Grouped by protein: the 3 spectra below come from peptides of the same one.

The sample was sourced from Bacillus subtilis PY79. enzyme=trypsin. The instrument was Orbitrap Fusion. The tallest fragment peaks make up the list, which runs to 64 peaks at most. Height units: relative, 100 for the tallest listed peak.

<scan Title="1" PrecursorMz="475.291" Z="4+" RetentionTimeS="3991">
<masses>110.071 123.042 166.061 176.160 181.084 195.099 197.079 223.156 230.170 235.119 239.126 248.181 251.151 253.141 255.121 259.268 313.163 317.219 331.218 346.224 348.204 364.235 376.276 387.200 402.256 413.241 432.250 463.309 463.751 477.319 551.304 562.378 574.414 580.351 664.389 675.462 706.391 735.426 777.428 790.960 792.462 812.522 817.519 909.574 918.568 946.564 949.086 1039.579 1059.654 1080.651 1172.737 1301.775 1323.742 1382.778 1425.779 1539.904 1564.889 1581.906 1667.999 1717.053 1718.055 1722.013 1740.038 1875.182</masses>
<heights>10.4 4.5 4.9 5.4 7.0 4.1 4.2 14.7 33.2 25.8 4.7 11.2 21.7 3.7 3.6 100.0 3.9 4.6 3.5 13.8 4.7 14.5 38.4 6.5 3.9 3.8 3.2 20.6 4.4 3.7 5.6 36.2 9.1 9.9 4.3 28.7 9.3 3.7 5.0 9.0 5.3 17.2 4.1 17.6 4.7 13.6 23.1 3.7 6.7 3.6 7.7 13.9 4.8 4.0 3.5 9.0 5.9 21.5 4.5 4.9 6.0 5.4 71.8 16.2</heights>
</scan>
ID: HLIIGGDALVPHIVSK[TMT6plex] (firm, 99%)
Fragment matches:
- 376.28: y1+
- 463.31: y2+
- 562.38: y3+
- 675.46: y4+
- 812.52: y5+
- 909.57: y6+
- 251.15: b2+
- 364.24: b3+
- 477.32: b4+
- 706.39: b7+
- 777.43: b8+
- 346.22: b3-H2O+
- 223.16: a2+
- 348.20: internal-PHI
- 110.07: imm(H)
- 230.17: whole tag

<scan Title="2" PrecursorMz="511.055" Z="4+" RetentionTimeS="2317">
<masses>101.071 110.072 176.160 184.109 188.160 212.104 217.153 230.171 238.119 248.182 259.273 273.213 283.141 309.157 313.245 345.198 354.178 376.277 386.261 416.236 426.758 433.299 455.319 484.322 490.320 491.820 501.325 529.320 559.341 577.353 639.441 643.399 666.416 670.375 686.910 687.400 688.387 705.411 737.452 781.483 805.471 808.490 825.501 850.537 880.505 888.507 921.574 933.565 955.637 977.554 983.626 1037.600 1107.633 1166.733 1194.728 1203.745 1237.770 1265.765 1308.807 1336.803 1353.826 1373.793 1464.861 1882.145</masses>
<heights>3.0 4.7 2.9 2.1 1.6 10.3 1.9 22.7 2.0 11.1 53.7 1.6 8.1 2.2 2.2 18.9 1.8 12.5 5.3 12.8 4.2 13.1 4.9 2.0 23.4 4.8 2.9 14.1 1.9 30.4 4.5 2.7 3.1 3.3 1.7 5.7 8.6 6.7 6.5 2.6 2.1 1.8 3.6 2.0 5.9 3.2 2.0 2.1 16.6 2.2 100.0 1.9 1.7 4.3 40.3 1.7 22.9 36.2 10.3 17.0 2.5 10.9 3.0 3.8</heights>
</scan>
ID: [TMT6plex]-N[Deamidated]ALPK[TMT6plex]PNAAQSGGK[TMT6plex] (firm, 99%)
Fragment matches:
- 376.28: y1+
- 433.30: y2+
- 217.15: y2++
- 490.32: y3+
- 577.35: y4+
- 705.41: y5+
- 345.20: b1+
- 416.24: b2+
- 529.32: b3+
- 983.63: b5+
- 1194.73: b7+
- 1265.77: b8+
- 1336.80: b9+
- 1464.86: b10+
- 559.34: y4-H2O+
- 687.40: y5-H2O+
- 688.39: y5-NH3+
- 501.33: a3+
- 955.64: a5+
- 1166.73: a7+
- 1237.77: a8+
- 1308.81: a9+
- 184.11: internal-PN-CO
- 212.10: internal-PN
- 283.14: internal-PNA
- 354.18: internal-PNAA
- 455.32: internal-PK[TMT6plex]
- 639.44: internal-ALPK[TMT6plex]
- 666.42: internal-PK[TMT6plex]PN
- 737.45: internal-PK[TMT6plex]PNA
- 808.49: internal-PK[TMT6plex]PNAA
- 101.07: imm(Q)
- 230.17: whole tag

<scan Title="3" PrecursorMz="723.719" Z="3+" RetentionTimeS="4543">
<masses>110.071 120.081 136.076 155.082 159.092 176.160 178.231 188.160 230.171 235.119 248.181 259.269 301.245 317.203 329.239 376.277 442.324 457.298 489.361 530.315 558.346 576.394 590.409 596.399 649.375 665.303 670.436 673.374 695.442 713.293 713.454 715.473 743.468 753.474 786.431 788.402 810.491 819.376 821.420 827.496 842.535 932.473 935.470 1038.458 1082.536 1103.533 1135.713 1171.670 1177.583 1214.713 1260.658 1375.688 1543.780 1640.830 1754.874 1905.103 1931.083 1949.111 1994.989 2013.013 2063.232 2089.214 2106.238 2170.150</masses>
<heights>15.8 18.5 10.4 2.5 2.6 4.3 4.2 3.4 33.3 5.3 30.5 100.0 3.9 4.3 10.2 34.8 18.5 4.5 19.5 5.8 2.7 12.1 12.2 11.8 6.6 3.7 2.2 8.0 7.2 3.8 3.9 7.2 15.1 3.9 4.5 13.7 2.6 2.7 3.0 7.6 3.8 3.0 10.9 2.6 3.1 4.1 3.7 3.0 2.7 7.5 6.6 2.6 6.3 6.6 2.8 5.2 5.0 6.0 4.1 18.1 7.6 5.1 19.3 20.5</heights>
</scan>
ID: [TMT6plex]-AGVTDN[Deamidated]FFM[Oxidation]IGGHSLK[TMT6plex] (firm, 99%)
Fragment matches:
- 376.28: y1+
- 489.36: y2+
- 576.39: y3+
- 713.45: y4+
- 827.50: y6+
- 457.30: b3+
- 558.35: b4+
- 673.37: b5+
- 788.40: b6+
- 935.47: b7+
- 1082.54: b8+
- 695.44: y4-H2O+
- 110.07: imm(H)
- 120.08: imm(F)
- 230.17: whole tag

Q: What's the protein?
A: Surfactin synthase subunit 2 (srfAB, Q04747).